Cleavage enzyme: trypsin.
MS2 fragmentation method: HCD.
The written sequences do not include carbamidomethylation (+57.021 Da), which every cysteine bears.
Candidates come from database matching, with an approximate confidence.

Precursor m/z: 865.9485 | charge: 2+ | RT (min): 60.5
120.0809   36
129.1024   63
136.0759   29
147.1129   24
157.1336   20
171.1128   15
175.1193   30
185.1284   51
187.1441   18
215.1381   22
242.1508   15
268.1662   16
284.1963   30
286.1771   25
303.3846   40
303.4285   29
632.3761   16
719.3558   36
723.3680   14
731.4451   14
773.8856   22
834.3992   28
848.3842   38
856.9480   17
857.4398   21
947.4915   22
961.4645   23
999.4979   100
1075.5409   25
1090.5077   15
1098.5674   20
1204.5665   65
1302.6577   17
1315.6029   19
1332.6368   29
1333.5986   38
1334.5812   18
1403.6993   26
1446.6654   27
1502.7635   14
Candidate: LATLQEQLDAESKER 99%
Molecular formula: C72H123N21O28
Share of listed intensity explained: 39%
Neutral mass: 1729.882 Da
Order taken from the database: L1-A2, A10-E14
Interpreted peaks: 157.1336 a2; 175.1193 y1; 185.1284 b2; 268.1662 b3-H2O; 286.1771 b3; 719.3558 y6; 723.3680 y12++; 773.8856 y13++; 834.3992 y7; 856.9480 p-H2O++; 857.4398 p-NH3++; 947.4915 y8; 1075.5409 y9; 1204.5665 y10; 1315.6029 y11-NH3; 1332.6368 y11